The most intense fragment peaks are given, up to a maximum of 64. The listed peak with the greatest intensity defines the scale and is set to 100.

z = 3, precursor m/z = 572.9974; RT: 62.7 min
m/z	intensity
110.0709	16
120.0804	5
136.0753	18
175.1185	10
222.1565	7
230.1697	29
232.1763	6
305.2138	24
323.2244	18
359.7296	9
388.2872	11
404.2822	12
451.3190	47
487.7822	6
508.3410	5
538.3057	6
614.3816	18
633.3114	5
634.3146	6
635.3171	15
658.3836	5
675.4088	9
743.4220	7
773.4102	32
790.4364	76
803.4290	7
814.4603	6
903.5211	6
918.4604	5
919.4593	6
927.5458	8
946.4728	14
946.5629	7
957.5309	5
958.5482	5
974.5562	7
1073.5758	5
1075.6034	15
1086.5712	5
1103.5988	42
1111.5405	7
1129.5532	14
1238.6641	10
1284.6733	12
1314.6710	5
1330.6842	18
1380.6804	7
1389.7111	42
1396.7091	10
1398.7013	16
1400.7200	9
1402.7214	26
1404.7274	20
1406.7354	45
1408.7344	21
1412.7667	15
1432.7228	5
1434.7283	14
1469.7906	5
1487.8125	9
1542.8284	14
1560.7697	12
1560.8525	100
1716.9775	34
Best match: [TMTpro]-VRDDIAEYK[TMTpro] [very strong, 99%]
Precursor error: +0.0 ppm | Source protein: Bystin (Bysl, O54825) | Protein positions: 257-265 | Observed mass: 1715.970 Da | Order not fixed by the main ion series: R2-D3
Interpreted peaks: imm Y 136.08, intact tag 305.21, b(1) 404.28, y(1) 451.32, b(6)^2 487.78, y(2) 614.38, b(3)-NH3 658.38, b(3) 675.41, y(3) 743.42, b(4)-NH3 773.41, b(4) 790.44, y(4) 814.46, b(5) 903.52, y(5) 927.55, a(6) 946.56, b(6)-NH3 957.53, b(6) 974.56, a(7) 1075.60, b(7)-NH3 1086.57, b(7) 1103.60, prec 1716.98

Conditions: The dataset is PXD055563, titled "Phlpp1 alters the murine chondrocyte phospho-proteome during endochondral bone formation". The sample analysed here came from Mus musculus. Sample conditions: material: chondrocytes; extract: total protein (unenriched); fraction: 11. Proteolysis was carried out with trypsin. The instrument in this experiment was Orbitrap Fusion Lumos.